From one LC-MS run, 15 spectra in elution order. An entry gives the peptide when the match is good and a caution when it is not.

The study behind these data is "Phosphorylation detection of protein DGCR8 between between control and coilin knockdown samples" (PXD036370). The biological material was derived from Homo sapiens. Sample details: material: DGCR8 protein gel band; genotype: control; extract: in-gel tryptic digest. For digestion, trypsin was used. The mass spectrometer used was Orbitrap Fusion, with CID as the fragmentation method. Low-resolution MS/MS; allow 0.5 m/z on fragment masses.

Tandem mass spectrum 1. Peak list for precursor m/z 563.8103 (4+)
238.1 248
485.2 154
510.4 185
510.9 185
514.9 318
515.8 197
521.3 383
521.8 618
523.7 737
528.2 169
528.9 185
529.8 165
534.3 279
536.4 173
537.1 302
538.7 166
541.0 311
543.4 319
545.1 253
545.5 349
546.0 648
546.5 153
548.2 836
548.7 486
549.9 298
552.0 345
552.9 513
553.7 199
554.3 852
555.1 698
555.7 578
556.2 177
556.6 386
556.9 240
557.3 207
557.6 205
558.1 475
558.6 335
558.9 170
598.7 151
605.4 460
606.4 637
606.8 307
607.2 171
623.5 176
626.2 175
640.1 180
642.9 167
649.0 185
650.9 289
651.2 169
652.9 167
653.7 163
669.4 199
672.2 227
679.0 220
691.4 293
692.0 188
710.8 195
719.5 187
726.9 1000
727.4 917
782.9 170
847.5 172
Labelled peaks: none
Putative peptide: unknown

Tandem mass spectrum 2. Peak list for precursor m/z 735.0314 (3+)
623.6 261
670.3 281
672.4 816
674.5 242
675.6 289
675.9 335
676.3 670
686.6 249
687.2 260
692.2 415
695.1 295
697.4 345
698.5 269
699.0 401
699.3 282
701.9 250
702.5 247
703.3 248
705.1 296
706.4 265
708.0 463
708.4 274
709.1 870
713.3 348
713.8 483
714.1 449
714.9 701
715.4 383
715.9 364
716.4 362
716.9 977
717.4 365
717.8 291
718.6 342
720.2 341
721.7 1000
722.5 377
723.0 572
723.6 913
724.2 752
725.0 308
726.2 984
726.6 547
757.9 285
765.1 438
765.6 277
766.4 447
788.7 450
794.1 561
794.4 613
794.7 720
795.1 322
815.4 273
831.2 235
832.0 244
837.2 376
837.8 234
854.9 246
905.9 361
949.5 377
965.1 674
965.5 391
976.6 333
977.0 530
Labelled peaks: none
Putative peptide: unknown

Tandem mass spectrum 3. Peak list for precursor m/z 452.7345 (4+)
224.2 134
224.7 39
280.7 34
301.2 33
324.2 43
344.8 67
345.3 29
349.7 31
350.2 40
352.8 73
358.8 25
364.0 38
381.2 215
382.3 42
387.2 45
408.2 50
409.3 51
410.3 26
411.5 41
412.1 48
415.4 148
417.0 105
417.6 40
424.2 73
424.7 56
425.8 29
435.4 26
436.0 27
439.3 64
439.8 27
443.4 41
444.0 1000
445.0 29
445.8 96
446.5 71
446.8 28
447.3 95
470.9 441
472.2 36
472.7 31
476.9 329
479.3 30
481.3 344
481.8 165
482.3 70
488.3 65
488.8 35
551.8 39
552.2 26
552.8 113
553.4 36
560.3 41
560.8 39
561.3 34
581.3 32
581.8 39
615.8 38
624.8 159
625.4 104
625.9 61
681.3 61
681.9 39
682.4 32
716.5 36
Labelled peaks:
481.3	y7^2
624.8	y10^2 +SSI
417.0	y10^3
350.2	b3 +HDP
447.3	b4 +P
224.2	b4^2
560.3	b5 +L
552.8	b10^2
415.4	b8-H2O^2
Putative peptide: HDPPLSSIPC[+57.0215]LH[+15.9949]YKK, probability 0.50; alternatively HDPPLSSIP[+15.9949]C[+57.0215]LHYKK, probability 0.25; alternatively anything else, probability 0.25
These differ only in where the modification sits.

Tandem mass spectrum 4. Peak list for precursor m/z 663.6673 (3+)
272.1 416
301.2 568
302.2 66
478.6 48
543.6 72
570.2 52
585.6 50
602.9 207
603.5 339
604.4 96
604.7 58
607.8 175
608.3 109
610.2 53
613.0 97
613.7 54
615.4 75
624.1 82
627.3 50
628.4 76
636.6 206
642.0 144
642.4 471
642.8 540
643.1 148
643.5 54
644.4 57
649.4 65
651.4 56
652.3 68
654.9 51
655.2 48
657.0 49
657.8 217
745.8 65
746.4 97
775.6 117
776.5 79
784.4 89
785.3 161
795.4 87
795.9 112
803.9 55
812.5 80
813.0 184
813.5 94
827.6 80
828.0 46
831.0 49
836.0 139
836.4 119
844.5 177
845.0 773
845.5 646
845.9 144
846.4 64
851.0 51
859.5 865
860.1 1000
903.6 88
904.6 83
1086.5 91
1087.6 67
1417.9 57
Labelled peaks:
301.2	y3 +PGK
628.4	y6 +EVV
775.6	y7 +F
903.6	y8 +K
602.9	y11^2 +TSI
859.5	y16^2
272.1	b2 +RN[+0.9840]
785.3	b7
1086.5	b10 +TSI
607.8	b11^2 +K
745.8	b13^2 +FE
795.4	b14^2 +V
845.0	b15^2 +V
651.4	y12-H2O^2
652.3	b6-H2O
836.0	b15-H2O^2
642.4	a6
657.8	parent-H2O^3
1087.6	b10+i
Putative peptide: RN[+0.9840]HGM[+15.9949]GDTSIKFEVVPGK, probability 0.75; alternatively RN[+0.9840]H[+15.9949]GMGDTSIKFEVVPGK, probability 0.10; alternatively R[+0.9840]NHGM[+15.9949]GDTSIKFEVVPGK, probability 0.05
These differ only in where the modification sits.
Taxon: Homo sapiens

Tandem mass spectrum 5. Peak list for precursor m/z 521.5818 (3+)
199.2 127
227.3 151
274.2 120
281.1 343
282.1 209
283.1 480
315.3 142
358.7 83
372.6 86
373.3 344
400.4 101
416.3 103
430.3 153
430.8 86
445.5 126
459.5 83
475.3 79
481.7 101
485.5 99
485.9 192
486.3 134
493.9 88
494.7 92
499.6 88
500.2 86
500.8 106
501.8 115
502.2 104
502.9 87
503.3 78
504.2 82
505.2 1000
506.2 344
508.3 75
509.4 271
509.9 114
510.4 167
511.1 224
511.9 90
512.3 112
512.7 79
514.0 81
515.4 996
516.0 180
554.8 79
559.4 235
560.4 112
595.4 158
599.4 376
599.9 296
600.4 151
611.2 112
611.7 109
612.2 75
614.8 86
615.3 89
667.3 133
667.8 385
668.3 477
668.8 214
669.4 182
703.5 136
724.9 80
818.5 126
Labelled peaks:
373.3	y3 +VVR
559.4	y4 +W
703.5	y6 +GS
818.5	y7 +D
724.9	y12^2
372.6	b6^2
502.2	b9^2 +DGS
595.4	b10^2 +W
274.2	y2 or b2
430.3	b7^2 or y11^3
515.4	parent-H2O^3
560.4	y4+i
Putative peptide: IC[+57.0215]HM[+15.9949]VSDGSWVVR with an M+1 precursor, probability 0.85; alternatively IC[+57.0215]H[+15.9949]MVSDGSWVVR with an M+1 precursor, probability 0.10
These differ only in where the modification sits.
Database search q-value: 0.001; Taxon: Homo sapiens

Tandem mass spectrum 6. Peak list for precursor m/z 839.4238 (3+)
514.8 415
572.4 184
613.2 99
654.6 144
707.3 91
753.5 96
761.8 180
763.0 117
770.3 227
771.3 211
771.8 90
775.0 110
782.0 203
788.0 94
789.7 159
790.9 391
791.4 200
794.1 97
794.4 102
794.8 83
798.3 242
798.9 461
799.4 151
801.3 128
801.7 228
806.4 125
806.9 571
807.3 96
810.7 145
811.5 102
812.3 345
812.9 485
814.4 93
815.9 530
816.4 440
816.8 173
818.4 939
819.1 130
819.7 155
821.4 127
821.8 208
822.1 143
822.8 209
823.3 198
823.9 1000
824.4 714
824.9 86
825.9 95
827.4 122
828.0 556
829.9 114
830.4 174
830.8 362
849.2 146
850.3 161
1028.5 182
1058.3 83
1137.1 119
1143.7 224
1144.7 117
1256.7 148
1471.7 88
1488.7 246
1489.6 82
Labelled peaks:
654.6	y6
801.3	y7 +F
1028.5	y9 +NL
514.8	y9^2
1143.7	y10 +N[+0.9840]
572.4	y10^2
1256.7	y11 +L
1488.7	b13
1137.1	b20^2
790.9	b21^3 +P
1144.7	y10+i
1489.6	b13+i
Putative peptide: QTQQRPTDM[+15.9949]SALN[+0.9840]NLFGPQKPK, probability 0.80; alternatively anything else, probability 0.20

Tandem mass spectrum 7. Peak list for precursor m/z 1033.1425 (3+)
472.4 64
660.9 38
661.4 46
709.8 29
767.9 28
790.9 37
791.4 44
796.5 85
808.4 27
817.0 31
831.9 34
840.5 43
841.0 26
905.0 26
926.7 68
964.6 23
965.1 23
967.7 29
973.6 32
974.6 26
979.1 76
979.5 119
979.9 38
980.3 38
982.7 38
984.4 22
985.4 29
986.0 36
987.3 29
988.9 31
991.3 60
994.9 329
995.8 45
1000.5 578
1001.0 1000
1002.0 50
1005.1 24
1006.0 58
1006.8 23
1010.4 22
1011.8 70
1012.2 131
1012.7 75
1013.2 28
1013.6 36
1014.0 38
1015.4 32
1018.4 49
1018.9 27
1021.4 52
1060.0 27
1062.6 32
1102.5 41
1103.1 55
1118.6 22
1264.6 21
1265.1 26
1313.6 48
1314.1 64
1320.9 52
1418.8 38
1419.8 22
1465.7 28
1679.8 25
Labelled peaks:
472.4	y4
796.5	y7 +PVK
1062.6	y9 +VS[+79.9663]
709.8	y13^2
817.0	y15^2 +LT
1465.7	b12
1679.8	b14 +LT
840.5	b14^2
1018.4	b18^2
964.6	y9-H3PO4
660.9	y13-H3PO4^2
1102.5	b20-H3PO4^2
1264.6	b23-H3PO4^2
1000.5	parent-H3PO4^3
Putative peptide: M[+15.9949]KDNEEREQSSDLTPSGDVS[+79.9663]PVKPLSR, probability 0.90
Taxon: Homo sapiens

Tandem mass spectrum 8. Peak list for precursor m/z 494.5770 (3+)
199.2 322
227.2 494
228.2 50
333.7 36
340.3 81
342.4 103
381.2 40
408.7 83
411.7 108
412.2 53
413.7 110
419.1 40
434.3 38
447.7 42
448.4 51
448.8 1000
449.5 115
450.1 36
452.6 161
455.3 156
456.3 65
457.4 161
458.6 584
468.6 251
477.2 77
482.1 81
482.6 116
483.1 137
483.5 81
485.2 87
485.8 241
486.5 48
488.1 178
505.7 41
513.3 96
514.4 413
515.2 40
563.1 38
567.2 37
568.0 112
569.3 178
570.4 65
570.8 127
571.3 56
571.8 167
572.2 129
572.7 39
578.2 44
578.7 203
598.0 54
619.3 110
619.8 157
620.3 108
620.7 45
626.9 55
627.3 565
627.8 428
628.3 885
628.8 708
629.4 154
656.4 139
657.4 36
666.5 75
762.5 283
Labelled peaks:
569.3	y5
656.4	y6 +S
408.7	y7^2 +C[+57.0215]
514.4	y9^2 +PN
571.8	y10^2 +D
628.3	y11^2 +I
227.2	b2 +LL
340.3	b3 +I
455.3	b4 +D
666.5	b6 +PN
413.7	b7^2 +C[+57.0215]
485.8	b9^2 +SG
199.2	a2
456.3	b4+i
570.4	y5+i
657.4	y6+i
Putative peptide: LLIDPNC[+57.0215]SGH[+15.9949]SPR, probability 0.55; alternatively LLIDPNC[+57.0215]SGHSP[+15.9949]R, probability 0.15; alternatively anything else, probability 0.30
These differ only in where the modification sits.

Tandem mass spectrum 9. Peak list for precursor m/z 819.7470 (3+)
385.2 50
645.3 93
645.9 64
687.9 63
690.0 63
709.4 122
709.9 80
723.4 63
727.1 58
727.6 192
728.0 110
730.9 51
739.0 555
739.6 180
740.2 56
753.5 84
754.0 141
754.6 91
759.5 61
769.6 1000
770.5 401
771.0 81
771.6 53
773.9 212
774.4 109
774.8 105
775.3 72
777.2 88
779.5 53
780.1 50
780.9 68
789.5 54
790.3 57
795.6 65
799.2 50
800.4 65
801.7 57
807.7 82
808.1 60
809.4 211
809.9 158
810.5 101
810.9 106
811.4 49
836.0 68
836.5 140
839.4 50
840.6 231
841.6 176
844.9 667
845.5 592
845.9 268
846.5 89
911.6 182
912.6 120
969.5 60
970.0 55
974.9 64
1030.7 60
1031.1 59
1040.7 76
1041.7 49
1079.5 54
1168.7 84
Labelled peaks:
769.6	y8
840.6	y9 +A
911.6	y10 +A
1040.7	y11 +E
1168.7	y13 +GA
690.0	y15^2 +PL
1030.7	y21^2
739.0	y23^3 +PG
777.2	y24^3 +D
836.5	b9
1079.5	b11 +KD
645.3	b13^2 +PL
709.4	b15^2 +GA
773.9	b16^2 +E
809.4	b17^2 +A
844.9	b18^2 +A
770.5	y8+i
912.6	y10+i
1041.7	y11+i
Putative peptide: GADPGPPDEKDPLGAEAAPGALGQVK, probability 0.90
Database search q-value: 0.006; Taxon: Homo sapiens

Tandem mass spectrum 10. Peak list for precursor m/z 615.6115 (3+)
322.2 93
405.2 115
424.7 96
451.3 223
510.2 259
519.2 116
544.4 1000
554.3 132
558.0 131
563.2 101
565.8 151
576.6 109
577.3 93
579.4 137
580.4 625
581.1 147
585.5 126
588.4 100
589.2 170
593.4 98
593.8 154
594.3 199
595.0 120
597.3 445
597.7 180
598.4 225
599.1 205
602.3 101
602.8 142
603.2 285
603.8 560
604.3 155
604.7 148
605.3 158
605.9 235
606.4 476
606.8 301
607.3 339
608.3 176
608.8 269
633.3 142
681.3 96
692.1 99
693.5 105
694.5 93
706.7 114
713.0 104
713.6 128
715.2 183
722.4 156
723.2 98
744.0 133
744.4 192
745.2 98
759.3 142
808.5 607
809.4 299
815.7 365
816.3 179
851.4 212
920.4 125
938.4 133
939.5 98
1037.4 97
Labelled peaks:
322.2	y2 +FR
451.3	y3 +E
580.4	y4 +E
693.5	y5 +L
808.5	y6 +D
759.3	y12^2
722.4	b6
851.4	b7 +E
938.4	b8 +S
1037.4	b9 +V
519.2	b9^2
633.3	b11^2 +DL
920.4	b8-H2O
809.4	y6+i
939.5	b8+i
Putative peptide: VEVC[+47.9847]KDESVDLEEFR, probability 0.80; alternatively anything else, probability 0.20

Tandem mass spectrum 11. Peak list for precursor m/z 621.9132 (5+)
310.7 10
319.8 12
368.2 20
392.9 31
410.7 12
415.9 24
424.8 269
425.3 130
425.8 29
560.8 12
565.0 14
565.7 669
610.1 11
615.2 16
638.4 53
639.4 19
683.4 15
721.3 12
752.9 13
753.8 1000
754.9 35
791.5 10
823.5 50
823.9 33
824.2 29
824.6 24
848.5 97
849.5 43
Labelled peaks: none
Putative peptide: none found

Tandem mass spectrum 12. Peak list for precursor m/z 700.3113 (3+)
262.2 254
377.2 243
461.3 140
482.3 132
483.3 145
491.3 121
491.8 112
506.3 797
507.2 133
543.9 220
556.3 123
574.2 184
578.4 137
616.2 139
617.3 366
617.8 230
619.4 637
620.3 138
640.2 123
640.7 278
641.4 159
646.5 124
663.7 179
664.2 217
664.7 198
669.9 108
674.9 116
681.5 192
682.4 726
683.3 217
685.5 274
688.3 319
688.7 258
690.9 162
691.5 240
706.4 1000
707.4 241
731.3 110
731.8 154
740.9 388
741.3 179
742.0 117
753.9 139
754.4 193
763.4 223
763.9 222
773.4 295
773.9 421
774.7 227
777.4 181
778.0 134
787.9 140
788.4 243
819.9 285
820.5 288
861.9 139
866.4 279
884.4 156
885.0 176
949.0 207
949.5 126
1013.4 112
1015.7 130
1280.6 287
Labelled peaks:
262.2	y2 +SR
377.2	y3 +D
506.3	y4 +E
619.4	y5 +I
706.4	y6 +S
543.9	y9^2 +NH[+15.9949]I
617.3	y10^2 +F
763.4	y12^2 +EY
819.9	y13^2 +L
884.4	y14^2 +E
949.0	y15^2 +E
461.3	b4
574.2	b5 +L
866.4	b7 +EY
1280.6	b10 +FNH[+15.9949]
640.7	b10^2
740.9	b12^2 +IS
861.9	b14^2 +IE
556.3	b5-H2O
731.8	b12-H2O^2
788.4	b13-H2O^2
620.3	y5+i
707.4	y6+i
Putative peptide: DSEELEYFNH[+15.9949]ISIEDSR, probability 0.75; alternatively anything else, probability 0.25

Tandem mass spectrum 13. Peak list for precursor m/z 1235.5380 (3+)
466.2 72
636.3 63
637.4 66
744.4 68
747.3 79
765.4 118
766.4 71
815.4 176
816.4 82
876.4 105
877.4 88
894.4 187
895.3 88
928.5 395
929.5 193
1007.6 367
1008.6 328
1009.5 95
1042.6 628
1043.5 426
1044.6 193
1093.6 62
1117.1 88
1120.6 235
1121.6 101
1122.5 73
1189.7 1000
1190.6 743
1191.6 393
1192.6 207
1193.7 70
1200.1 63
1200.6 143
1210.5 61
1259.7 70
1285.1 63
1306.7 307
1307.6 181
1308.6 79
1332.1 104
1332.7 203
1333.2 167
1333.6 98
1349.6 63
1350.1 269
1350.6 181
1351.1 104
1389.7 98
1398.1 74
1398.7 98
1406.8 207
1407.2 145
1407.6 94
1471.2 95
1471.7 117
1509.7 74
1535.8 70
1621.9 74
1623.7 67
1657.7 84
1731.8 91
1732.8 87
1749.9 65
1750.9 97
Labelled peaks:
466.2	y4
636.3	y6 +GL
765.4	y7 +E
894.4	y8 +E
1007.6	y9 +L
1120.6	y10 +L
1191.6	y11 +A
1306.7	y12 +D
1749.9	y16
1332.1	y23^2
744.4	b6
815.4	b7 +A
928.5	b8 +L
1042.6	b9 +N
1189.7	b10 +F
1200.1	b20^2
1349.6	b23^2 +DAL
747.3	y7-H2O
876.4	y8-H2O
766.4	y7+i
816.4	b7+i
895.3	y8+i
929.5	b8+i
1043.5	b9+i
1121.6	y10+i
1190.6	b10+i
1192.6	y11+i
1307.6	y12+i
Putative peptide: DRVDEEALNFPYEDDFDNDVDALLEEGLC[+47.9847]APK, probability 0.40; alternatively anything else, probability 0.60

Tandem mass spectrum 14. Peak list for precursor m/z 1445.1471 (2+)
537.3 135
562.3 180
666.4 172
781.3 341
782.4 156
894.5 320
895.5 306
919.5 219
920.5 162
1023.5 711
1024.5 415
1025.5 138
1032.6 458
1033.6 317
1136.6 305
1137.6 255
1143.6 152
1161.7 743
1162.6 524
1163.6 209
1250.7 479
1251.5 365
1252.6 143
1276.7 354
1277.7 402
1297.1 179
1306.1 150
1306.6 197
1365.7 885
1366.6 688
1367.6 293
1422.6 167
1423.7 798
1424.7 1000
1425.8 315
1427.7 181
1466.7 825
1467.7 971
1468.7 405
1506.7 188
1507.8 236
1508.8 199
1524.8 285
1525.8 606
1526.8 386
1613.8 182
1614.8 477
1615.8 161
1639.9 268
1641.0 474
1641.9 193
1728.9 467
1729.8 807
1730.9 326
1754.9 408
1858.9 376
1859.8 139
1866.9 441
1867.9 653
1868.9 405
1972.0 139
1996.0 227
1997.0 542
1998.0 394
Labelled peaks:
537.3	y6
666.4	y7 +E
781.3	y8 +D
894.5	y9 +L
1023.5	y10 +E
1136.6	y11 +L
1250.7	y12 +N
1365.7	y13 +D
1466.7	y14 +T
1613.8	y15 +F
1728.9	y16 +D
562.3	b5
919.5	b8 +LDE
1032.6	b9 +L
1161.7	b10 +E
1276.7	b11 +D
1423.7	b12 +F
1524.8	b13 +T
1639.9	b14 +D
1866.9	b16 +NL
1996.0	b17 +E
1143.6	b10-H2O
1506.7	b13-H2O
782.4	y8+i
920.5	b8+i
1024.5	y10+i
1033.6	b9+i
1137.6	y11+i
1162.6	b10+i
1251.5	y12+i
1366.6	y13+i
Putative peptide: VEYAVLDELEDFTDNLELDEEGAGGF, probability 0.99
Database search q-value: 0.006; Taxon: Homo sapiens

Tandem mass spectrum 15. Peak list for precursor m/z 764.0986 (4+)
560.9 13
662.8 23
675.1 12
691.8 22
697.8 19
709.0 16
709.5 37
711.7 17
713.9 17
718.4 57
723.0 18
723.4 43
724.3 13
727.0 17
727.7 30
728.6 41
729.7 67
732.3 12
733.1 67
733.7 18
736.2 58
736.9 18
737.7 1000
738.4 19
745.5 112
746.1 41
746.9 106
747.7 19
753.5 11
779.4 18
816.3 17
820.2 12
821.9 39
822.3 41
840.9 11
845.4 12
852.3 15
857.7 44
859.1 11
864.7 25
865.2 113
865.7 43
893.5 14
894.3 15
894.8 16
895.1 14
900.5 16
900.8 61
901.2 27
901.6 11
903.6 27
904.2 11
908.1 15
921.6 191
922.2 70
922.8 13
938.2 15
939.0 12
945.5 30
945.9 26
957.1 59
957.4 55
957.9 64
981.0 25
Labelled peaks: none
Putative peptide: none found